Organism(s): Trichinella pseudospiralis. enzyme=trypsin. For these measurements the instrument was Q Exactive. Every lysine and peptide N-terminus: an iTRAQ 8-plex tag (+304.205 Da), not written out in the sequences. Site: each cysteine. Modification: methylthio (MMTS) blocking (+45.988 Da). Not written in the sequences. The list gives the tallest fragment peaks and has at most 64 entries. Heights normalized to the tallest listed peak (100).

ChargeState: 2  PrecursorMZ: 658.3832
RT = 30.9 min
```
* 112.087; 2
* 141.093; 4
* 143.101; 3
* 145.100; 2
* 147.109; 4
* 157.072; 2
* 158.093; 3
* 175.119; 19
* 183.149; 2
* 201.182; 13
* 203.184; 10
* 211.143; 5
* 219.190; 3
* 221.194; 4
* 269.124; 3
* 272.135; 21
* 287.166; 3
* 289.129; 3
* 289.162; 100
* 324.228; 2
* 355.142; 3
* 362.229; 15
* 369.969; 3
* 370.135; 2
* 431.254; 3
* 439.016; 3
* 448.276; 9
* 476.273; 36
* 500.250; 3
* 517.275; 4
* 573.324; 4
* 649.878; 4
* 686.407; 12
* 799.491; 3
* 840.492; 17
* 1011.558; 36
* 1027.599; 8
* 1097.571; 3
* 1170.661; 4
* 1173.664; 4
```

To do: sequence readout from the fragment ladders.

Precursor m/z = 658.3832, charge = 2+, neutral mass = 1314.752 Da.

The y series goes from the C-terminus, and its starting value is water plus a proton (19.018):
y1 175.119: +156.101 = R
y2 289.162: +114.043 = N
y4 517.275: +228.113 = a gap that fits D + L/I, or E + V, or M + P (order open)
y 840.492: +323.217 = residues not identified by this step
From the final y ion to the whole peptide (MH+): 475.27 = a gap that fits G + N, after taking off the terminal +304.21 (order open)

b ions, from the N-terminus, starting at a proton (1.007):
b1 362.229: +361.222 = G with the terminal +304.21
b2 476.273: +114.044 = N
b3 573.324: +97.051 = P
b4 686.407: +113.083 = L/I
b5 799.491: +113.084 = L/I
b7 1027.599: +228.108 = a gap that fits D + L/I, or E + V, or M + P (order open)
Remaining mass between the last b ion and MH+ - H2O: 270.15 = a gap that fits N + R (order open)

From these steps alone: GNPLL<gap 228.108>NR. L = Leu or Ile.

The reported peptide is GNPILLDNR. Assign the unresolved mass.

The gap of 228.108 is LD, calculated 228.111.
The peptide's calculated mass is 1314.756 Da.

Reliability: 99%
Peak identities: 175.119 y1, 289.162 y2, 517.275 y4, 840.492 y7, 362.229 b1, 476.273 b2, 573.324 b3, 686.407 b4, 799.491 b5, 1027.599 b7, 158.093 y1-NH3, 272.135 y2-NH3, 500.250 y4-NH3, 448.276 a2, 649.878 p-NH3^2, 183.149 internal PI-CO, 211.143 internal PI, 112.087 immonium R-NH3